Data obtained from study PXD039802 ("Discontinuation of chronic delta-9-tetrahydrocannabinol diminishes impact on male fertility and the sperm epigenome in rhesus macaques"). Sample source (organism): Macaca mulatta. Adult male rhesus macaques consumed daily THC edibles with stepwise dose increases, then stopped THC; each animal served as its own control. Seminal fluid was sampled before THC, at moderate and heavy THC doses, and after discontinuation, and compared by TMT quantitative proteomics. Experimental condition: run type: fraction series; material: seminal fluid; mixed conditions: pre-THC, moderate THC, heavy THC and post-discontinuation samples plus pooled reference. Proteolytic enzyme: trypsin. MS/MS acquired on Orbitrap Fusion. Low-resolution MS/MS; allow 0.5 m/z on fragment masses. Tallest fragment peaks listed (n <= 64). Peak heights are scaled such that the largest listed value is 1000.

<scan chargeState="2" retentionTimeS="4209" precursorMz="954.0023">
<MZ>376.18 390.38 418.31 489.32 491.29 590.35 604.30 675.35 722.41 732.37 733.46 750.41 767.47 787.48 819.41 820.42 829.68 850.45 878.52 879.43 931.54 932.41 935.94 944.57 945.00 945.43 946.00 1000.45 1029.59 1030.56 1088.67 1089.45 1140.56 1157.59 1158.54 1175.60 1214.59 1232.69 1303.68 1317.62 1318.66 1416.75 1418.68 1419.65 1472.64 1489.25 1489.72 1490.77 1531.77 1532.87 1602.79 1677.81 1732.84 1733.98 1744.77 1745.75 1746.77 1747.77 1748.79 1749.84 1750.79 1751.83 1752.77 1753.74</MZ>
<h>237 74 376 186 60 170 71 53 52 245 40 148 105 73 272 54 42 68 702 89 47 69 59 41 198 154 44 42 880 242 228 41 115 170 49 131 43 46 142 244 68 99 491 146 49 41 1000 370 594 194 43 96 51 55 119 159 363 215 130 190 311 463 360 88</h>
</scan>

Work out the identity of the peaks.
376.18 y3
491.29 y4
604.30 y5
675.35 y6
819.41 y8
932.41 y9
1029.59 y10
1157.59 y11
1317.62 y12
1418.68 y13
1489.72 y14
418.31 b1
489.32 b2
590.35 b3
750.41 b4
878.52 b5
1088.67 b7
1175.60 b8
1232.69 b9
1303.68 b10
1416.75 b11
1531.77 b12
1732.84 b14
1140.56 y11-NH3
1472.64 y14-NH3
1214.59 b9-H2O
390.38 a1
722.41 a4
850.45 a5
732.37 y7 or b4-H2O
945.00 p-H2O^2
820.42 y8 isotope
879.43 b5 isotope
1030.56 y10 isotope
1318.66 y12 isotope
1419.65 y13 isotope
1490.77 y14 isotope
1532.87 b12 isotope
1733.98 b14 isotope

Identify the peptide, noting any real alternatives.
#1 (+304.21)-IATC(+57.02)QPLSGALDNSR - 99%

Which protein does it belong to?
Prominin 2 (PROM2, A0A5F8ALX6), residues 753 to 767; the same sequence is also encoded elsewhere (other genes: 1).

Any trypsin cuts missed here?
Missed cleavages: none.